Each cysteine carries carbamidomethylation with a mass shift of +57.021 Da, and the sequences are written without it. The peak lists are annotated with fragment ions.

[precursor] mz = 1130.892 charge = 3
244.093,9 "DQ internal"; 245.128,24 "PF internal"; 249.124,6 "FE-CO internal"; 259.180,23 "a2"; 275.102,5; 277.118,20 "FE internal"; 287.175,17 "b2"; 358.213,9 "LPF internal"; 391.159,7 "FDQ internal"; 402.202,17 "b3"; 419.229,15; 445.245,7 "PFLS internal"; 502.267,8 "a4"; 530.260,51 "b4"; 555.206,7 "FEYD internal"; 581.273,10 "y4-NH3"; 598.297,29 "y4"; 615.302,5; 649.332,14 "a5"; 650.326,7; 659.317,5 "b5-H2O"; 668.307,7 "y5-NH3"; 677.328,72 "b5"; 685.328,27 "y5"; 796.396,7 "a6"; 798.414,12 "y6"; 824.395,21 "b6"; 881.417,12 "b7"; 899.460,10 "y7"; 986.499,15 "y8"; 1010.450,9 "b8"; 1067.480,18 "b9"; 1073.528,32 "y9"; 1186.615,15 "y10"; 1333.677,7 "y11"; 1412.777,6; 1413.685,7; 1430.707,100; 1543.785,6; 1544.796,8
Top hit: [Delta:H(2)C(2)]-LFDQFFGEGLFEYDLLPFLSSTISPYYR - 90%
Modified residues: an acetaldehyde adduct on the N-terminus
Cleavages seen: 16 of 27
Order not fixed by the main ion series: L1-F2, L10-P17, P25-R28

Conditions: Organism: Mus musculus. Sample conditions: strain: C57BL/6J; material: retina; extract: global proteome (no glycan enrichment). Proteins were cut into peptides with trypsin. Acquired on LTQ Orbitrap Velos with HCD.